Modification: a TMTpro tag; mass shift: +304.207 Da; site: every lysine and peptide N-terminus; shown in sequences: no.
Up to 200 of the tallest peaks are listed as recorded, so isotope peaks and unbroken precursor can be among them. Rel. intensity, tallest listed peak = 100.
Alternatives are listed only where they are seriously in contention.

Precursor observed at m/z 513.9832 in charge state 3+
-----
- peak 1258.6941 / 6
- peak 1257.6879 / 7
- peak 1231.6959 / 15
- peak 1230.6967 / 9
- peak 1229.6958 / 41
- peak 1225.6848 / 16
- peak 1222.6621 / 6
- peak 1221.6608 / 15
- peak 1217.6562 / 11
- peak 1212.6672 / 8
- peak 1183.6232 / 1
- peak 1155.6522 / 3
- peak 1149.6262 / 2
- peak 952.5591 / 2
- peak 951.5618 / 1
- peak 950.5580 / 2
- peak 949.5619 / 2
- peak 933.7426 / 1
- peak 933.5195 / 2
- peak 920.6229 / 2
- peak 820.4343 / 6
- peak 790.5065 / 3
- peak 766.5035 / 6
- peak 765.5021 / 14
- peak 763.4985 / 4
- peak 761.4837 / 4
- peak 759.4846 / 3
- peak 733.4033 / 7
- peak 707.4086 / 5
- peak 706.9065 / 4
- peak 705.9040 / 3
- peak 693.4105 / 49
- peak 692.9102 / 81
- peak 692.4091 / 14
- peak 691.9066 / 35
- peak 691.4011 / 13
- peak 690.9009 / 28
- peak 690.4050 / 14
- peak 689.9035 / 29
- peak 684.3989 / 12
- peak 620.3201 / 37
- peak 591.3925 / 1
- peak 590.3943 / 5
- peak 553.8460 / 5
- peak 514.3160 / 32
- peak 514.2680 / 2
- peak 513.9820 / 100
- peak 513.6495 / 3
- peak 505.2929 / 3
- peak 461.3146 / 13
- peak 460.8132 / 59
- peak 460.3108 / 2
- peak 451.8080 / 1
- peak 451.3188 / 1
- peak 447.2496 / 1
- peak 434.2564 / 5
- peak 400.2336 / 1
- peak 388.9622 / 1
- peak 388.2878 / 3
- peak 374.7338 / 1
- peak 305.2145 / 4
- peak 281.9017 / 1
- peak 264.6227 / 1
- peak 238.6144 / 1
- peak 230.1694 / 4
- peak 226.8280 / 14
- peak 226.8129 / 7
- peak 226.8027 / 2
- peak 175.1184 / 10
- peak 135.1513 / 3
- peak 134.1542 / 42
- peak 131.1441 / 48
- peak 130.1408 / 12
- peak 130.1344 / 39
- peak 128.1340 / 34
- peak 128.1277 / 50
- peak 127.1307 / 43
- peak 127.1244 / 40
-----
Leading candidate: EADLSLKR, probability 99%
Theoretical neutral mass: 1538.9277 Da; Intensity explained: 54%; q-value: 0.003; Precursor neutral mass: 1538.928 Da; Order not fixed by the main ion series: none
Peaks accounted for:
y1: 175.1184
y5: 920.6229
y5(2+): 460.8132
y7(2+): 553.8460
b1: 434.2564
b2: 505.2929
b3: 620.3201
b4: 733.4033
b5: 820.4343
b6: 933.5195
y2-17: 590.3943
y4-17: 790.5065
y5-18(2+): 451.8080
prec(3+): 513.9820
cleaved tag: 305.2145
tag reporter: 127.1244
tag reporter: 127.1307
tag reporter: 128.1277
tag reporter: 128.1340
tag reporter: 130.1344
tag reporter: 130.1408
tag reporter: 131.1441
tag reporter: 134.1542
tag reporter: 135.1513
y5(2+) 13C: 461.3146
prec(3+) 13C: 514.3160
y2-17 13C: 591.3925

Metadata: Enzyme: trypsin. Spectra from Orbitrap Fusion Lumos.